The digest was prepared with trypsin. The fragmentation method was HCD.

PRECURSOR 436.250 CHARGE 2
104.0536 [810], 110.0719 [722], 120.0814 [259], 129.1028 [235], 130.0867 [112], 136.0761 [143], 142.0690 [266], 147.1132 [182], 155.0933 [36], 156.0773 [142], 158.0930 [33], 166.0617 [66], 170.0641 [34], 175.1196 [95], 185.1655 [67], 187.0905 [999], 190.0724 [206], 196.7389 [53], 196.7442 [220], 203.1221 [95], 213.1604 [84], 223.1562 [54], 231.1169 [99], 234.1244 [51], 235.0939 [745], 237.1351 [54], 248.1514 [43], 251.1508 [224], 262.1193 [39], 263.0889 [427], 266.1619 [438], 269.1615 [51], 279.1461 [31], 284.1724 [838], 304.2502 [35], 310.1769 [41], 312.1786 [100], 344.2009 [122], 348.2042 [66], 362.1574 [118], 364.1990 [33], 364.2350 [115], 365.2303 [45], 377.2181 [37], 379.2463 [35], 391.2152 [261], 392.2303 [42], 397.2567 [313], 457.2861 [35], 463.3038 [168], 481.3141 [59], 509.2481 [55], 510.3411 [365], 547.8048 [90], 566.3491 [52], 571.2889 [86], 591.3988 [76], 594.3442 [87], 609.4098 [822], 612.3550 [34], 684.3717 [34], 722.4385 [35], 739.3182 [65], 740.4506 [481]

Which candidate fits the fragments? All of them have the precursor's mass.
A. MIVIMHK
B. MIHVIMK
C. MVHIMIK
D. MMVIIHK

The answer is D. Matched b and y fragment ions: 5 for A, 3 for B, 3 for C and 8 for D.

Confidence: very high
Marked peaks: {"Imm-M": 104.05, "Imm-H": 110.07, "y1-H2O": 129.10, "y1-NH3": 130.09, "y1": 147.11, "internal VI-CO": 185.17, "internal MV-CO": 203.12, "internal VI": 213.16, "internal IH-CO": 223.16, "internal MV": 231.12, "a2": 235.09, "internal IH": 251.15, "b2": 263.09, "y2-H2O": 266.16, "y2": 284.17, "internal MVI": 344.20, "b3": 362.16, "internal IIH": 364.24, "y3-H2O": 379.25, "y3": 397.26, "internal MVII": 457.29, "internal VIIH": 463.30, "y4": 510.34, "y5": 609.41, "y6": 740.45}